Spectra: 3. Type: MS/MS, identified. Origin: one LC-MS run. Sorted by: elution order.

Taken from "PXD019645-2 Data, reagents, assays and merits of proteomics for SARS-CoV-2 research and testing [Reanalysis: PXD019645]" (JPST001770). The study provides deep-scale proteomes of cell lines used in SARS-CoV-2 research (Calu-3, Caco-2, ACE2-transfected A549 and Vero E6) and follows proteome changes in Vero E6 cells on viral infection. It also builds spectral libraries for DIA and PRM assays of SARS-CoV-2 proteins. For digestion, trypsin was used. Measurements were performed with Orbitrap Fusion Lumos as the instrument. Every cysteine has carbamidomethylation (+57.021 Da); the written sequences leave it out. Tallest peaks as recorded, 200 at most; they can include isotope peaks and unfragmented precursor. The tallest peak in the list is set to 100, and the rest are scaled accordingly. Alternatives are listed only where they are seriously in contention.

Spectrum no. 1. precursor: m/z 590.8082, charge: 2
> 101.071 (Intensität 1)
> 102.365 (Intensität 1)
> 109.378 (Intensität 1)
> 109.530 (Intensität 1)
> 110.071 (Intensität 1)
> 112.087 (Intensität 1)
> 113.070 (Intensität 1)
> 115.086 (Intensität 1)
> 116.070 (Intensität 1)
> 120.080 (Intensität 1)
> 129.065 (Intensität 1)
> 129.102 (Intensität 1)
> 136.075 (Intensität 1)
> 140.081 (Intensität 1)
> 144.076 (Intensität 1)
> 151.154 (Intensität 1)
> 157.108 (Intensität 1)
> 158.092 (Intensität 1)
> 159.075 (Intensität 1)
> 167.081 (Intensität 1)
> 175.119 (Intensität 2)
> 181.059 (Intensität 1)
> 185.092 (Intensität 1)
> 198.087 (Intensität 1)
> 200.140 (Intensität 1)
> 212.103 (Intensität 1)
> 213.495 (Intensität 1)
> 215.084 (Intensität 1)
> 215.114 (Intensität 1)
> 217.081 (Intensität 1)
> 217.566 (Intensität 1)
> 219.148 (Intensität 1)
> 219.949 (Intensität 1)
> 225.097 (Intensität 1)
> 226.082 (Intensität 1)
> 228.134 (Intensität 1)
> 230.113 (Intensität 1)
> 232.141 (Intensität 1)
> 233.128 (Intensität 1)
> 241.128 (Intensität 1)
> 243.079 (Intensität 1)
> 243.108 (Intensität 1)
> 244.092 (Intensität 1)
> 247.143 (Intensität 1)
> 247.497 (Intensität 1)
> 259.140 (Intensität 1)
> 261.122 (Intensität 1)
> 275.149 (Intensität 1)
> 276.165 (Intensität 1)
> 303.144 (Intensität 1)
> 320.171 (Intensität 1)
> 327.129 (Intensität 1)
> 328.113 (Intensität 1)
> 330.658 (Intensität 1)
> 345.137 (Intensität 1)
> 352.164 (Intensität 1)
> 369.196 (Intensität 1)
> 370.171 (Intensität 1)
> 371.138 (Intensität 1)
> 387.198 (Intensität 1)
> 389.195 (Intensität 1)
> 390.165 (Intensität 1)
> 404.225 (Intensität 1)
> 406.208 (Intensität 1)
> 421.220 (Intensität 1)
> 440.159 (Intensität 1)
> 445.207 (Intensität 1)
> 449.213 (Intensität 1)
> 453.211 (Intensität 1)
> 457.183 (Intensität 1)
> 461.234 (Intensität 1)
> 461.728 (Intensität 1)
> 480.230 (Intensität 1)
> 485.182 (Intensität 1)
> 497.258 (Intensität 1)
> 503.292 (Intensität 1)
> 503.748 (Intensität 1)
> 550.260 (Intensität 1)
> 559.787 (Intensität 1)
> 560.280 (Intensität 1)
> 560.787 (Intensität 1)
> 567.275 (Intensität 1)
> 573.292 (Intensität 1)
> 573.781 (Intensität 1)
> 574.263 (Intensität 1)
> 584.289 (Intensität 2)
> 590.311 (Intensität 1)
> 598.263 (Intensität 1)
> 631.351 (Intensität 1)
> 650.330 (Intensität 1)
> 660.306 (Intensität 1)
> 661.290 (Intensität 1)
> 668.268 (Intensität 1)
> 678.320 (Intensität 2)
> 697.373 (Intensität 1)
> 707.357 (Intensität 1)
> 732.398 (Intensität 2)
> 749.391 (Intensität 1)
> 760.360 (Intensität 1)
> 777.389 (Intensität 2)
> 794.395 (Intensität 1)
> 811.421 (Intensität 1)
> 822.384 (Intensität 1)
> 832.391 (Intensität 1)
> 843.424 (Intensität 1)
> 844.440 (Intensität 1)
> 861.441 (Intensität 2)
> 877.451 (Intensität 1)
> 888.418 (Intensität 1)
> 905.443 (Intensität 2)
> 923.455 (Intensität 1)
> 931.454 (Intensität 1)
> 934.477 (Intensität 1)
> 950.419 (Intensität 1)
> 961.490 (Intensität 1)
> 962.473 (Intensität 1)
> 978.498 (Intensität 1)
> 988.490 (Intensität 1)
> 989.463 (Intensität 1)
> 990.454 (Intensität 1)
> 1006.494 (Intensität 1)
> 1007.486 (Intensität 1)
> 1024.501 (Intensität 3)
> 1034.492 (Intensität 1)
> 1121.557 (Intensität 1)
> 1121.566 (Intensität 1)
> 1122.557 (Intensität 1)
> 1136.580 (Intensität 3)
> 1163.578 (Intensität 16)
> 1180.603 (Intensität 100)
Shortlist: {"RYETQVQTR": "90%"}
Molecular formula: C49H81N17O17
Cleavages seen: 8 of 8
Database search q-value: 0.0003
Measured neutral mass: 1179.602 Da
Fragment ions:
m/z 101.071: imm(Q)
m/z 112.087: imm(R-NH3)
m/z 136.075: imm(Y)
m/z 157.108: y1-H2O
m/z 158.092: y1-NH3
m/z 175.119: y1
m/z 259.140: y2-NH3
m/z 276.165: y2
m/z 303.144: b2-NH3
m/z 320.171: b2
m/z 330.658: b5-H2O^2+
m/z 387.198: y3-NH3
m/z 389.195: b6^2+
m/z 404.225: y3
m/z 421.220: a3
m/z 449.213: b3
m/z 503.292: y4
m/z 503.748: b8^2+
m/z 550.260: b4
m/z 631.351: y5
m/z 660.306: b5-H2O
m/z 661.290: b5-NH3
m/z 678.320: b5
m/z 732.398: y6
m/z 749.391: a6
m/z 760.360: b6-NH3
m/z 777.389: b6
m/z 843.424: y7-H2O
m/z 861.441: y7
m/z 877.451: a7
m/z 888.418: b7-NH3
m/z 905.443: b7
m/z 978.498: a8
m/z 988.490: b8-H2O
m/z 989.463: b8-NH3
m/z 1006.494: b8
m/z 1024.501: y8
m/z 1180.603: p

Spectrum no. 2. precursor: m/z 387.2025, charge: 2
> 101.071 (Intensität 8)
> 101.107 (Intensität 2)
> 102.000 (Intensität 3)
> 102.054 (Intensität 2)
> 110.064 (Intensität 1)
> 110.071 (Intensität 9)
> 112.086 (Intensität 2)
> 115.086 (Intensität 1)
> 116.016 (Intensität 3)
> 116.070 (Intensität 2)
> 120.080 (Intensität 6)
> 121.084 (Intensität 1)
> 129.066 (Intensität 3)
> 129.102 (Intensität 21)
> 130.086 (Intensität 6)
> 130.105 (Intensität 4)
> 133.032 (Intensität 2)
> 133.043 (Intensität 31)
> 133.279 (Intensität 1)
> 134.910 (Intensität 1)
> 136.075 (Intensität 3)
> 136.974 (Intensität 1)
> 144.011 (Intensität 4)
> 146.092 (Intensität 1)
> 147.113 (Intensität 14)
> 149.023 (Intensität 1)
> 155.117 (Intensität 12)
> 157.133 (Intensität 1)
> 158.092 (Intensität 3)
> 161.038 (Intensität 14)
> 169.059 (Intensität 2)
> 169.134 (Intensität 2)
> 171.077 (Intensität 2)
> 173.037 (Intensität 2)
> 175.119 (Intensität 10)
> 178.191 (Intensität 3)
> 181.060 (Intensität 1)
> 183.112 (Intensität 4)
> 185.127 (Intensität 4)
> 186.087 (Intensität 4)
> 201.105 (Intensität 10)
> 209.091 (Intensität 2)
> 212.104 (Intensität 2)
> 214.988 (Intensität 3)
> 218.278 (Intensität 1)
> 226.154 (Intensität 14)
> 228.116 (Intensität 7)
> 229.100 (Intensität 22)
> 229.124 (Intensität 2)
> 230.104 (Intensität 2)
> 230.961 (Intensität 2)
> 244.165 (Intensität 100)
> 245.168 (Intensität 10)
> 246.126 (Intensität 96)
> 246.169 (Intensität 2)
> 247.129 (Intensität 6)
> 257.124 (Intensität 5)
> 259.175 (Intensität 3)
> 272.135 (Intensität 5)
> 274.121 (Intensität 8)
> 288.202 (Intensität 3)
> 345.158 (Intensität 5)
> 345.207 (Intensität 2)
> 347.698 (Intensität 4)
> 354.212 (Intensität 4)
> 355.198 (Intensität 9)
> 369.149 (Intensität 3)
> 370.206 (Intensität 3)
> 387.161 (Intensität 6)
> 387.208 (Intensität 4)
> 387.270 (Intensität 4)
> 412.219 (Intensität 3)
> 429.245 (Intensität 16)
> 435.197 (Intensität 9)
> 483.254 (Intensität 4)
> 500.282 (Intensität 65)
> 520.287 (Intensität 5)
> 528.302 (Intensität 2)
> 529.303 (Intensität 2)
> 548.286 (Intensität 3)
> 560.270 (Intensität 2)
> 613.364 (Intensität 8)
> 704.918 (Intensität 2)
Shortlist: {"CLAGQPK": "99%"}
Molecular formula: C32H56N10O10S
Cleavages seen: 5 of 6
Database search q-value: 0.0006
Measured neutral mass: 772.390 Da
Fragment ions:
m/z 101.071: imm(Q)
m/z 101.107: imm(K)
m/z 129.066: AG internal
m/z 129.102: y1-H2O
m/z 130.086: y1-NH3
m/z 130.105: y1-H2O iso1
m/z 133.043: a1
m/z 147.113: y1
m/z 157.133: LA-CO internal
m/z 158.092: GQ-CO internal
m/z 185.127: LA internal
m/z 186.087: GQ internal
m/z 226.154: y2-H2O
m/z 244.165: y2
m/z 245.168: y2 iso1
m/z 246.126: a2
m/z 246.169: y2 iso2
m/z 247.129: a2 iso1
m/z 257.124: AGQ internal
m/z 274.121: b2
m/z 345.158: b3
m/z 354.212: y3-H2O
m/z 355.198: y3-NH3
m/z 370.206: LAGQ internal
m/z 412.219: y4-NH3
m/z 429.245: y4
m/z 483.254: y5-NH3
m/z 500.282: y5
m/z 613.364: y6

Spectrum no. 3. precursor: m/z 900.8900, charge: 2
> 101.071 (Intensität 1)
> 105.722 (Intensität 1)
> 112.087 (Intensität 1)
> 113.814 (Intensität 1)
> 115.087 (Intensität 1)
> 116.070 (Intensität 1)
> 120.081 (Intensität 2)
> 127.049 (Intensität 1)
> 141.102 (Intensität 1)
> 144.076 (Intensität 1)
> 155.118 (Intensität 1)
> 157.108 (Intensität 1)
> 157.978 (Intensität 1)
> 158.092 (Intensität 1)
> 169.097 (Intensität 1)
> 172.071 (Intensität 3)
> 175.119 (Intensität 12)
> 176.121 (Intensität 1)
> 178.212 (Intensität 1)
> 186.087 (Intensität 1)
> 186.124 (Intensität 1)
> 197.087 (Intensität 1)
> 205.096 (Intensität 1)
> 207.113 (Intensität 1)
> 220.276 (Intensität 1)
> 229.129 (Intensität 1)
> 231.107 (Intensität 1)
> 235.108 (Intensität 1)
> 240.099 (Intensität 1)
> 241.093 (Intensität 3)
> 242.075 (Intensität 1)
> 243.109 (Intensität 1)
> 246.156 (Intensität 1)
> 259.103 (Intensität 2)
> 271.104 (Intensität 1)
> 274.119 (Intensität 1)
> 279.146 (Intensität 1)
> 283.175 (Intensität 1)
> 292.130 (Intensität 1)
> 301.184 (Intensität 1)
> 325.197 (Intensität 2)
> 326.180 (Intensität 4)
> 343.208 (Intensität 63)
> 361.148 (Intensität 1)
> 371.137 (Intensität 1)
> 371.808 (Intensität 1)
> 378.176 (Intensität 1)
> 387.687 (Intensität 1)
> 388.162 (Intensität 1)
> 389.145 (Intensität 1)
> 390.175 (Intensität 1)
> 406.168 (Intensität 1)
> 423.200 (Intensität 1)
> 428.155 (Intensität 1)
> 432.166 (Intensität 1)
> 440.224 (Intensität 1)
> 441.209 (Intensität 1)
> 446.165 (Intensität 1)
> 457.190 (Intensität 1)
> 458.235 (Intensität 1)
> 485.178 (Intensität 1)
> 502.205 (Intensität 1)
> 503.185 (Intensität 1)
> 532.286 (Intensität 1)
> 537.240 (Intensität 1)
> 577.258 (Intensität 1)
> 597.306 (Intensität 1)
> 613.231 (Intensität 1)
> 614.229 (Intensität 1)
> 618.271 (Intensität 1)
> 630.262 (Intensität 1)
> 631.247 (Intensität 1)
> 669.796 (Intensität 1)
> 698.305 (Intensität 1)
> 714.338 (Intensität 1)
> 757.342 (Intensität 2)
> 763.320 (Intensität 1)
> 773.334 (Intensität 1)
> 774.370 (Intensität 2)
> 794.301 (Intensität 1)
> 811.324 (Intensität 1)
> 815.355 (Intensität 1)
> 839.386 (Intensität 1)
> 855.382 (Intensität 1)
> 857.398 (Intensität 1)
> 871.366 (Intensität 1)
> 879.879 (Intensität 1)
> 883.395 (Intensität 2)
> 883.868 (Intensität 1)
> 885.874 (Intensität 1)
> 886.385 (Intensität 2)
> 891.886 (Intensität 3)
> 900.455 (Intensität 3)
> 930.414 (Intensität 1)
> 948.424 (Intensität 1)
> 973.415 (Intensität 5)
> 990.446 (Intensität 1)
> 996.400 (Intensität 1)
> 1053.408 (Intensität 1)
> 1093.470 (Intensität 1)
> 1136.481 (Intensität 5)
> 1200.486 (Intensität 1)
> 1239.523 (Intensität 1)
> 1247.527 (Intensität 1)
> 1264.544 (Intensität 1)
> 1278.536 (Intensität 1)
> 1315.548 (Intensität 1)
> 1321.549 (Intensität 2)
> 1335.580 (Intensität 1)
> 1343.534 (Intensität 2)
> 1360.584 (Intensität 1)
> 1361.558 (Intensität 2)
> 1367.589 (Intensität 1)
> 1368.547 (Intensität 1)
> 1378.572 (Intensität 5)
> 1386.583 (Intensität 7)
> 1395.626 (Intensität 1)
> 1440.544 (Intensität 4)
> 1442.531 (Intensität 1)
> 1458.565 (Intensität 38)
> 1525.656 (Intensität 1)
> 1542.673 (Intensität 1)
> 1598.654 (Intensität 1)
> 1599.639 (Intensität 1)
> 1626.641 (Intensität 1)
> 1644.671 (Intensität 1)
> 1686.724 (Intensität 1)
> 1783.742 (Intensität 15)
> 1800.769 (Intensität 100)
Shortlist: {"NGSFGGQYSECRDPAR": "90%"}
Molecular formula: C73H109N25O27S
Cleavages seen: 12 of 15
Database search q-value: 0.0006
Measured neutral mass: 1799.765 Da
Fragment ions:
m/z 101.071: imm(Q)
m/z 112.087: imm(R-NH3)
m/z 120.081: imm(F)
m/z 141.102: PA-CO internal
m/z 144.076: a2
m/z 157.108: y1-H2O
m/z 158.092: y1-NH3
m/z 169.097: PA internal
m/z 172.071: b2
m/z 175.119: y1
m/z 176.121: y1 iso1
m/z 186.087: GQ internal
m/z 205.096: FG internal
m/z 207.113: SF-CO internal
m/z 229.129: y2-NH3
m/z 231.107: a3
m/z 235.108: SF internal
m/z 241.093: b3-H2O
m/z 242.075: b3-NH3
m/z 243.109: GGQ internal
m/z 246.156: y2
m/z 259.103: b3
m/z 292.130: QY internal
m/z 325.197: y3-H2O
m/z 326.180: y3-NH3
m/z 343.208: y3
m/z 378.176: a4
m/z 388.162: b4-H2O
m/z 389.145: b4-NH3
m/z 390.175: FGGQ internal
m/z 406.168: b4
m/z 432.166: CRD internal
m/z 440.224: y4-H2O
m/z 441.209: y4-NH3
m/z 446.165: b5-NH3
m/z 458.235: y4
m/z 502.205: b6-H2O
m/z 503.185: b6-NH3
m/z 577.258: y9^2+
m/z 597.306: y5-NH3
m/z 630.262: b7-H2O
m/z 631.247: b7-NH3
m/z 669.796: y11^2+
m/z 698.305: y12^2+
m/z 757.342: y6-NH3
m/z 763.320: y13-NH3^2+
m/z 774.370: y6
m/z 794.301: b8-NH3
m/z 815.355: y14^2+
m/z 886.385: y7-NH3
m/z 891.886: p-H2O^2+
m/z 973.415: y8-NH3
m/z 990.446: y8
m/z 1136.481: y9-NH3
m/z 1264.544: y10-NH3
m/z 1315.548: a12
m/z 1321.549: y11-NH3
m/z 1343.534: b12
m/z 1378.572: y12-NH3
m/z 1440.544: b13-H2O
m/z 1458.565: b13
m/z 1525.656: y13-NH3
m/z 1542.673: y13
m/z 1686.724: y15
m/z 1800.769: p